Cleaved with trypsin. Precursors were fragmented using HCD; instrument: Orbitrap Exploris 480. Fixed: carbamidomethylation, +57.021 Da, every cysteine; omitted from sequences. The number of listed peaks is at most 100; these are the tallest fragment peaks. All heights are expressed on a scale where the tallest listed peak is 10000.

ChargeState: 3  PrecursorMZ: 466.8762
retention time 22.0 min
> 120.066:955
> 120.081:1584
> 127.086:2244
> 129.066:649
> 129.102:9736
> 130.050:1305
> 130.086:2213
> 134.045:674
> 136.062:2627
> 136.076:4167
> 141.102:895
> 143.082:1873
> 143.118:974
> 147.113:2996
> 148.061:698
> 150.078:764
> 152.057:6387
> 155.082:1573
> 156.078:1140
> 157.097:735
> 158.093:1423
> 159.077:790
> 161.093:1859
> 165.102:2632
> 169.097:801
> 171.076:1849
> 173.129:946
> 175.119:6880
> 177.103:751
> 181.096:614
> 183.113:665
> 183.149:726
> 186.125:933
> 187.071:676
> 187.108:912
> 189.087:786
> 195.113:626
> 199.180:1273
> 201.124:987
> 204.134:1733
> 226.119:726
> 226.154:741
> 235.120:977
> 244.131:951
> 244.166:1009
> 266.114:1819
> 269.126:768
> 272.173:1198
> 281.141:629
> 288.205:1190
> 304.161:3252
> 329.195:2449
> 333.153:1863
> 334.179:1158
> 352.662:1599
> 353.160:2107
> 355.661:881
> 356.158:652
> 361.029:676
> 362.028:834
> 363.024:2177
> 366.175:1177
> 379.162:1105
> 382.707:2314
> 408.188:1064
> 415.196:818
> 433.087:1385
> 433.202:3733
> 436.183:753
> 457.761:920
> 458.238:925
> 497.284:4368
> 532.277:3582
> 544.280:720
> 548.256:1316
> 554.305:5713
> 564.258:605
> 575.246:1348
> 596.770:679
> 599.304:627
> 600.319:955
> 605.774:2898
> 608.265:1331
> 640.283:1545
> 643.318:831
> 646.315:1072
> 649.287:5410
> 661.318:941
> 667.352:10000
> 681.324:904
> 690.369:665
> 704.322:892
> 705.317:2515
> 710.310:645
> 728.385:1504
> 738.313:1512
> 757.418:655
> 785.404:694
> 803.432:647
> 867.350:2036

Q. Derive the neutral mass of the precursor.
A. Using (m/z − 1.00728) × 3, the mass is 1397.607 Da.

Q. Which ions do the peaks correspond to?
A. y1 +R at 175.12; y2 +E at 304.16; y3 +E at 433.20; y4 +V at 532.28; y5 +E at 661.32; y8++ +RDY at 548.26; y9++ +D at 605.77; y10++ +S at 649.29; b2 +TS at 189.09; b5 +DRD at 575.25; b6 +Y at 738.31; b7 +E at 867.35; y1-NH3 at 158.09; y3-H2O at 415.20; y9-H2O++ at 596.77; y10-H2O++ at 640.28; b2-H2O at 171.08; a2 at 161.09; a6 at 710.31; imm. Y at 136.08

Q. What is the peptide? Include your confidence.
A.
1) TSDRDYEVEER: 0.99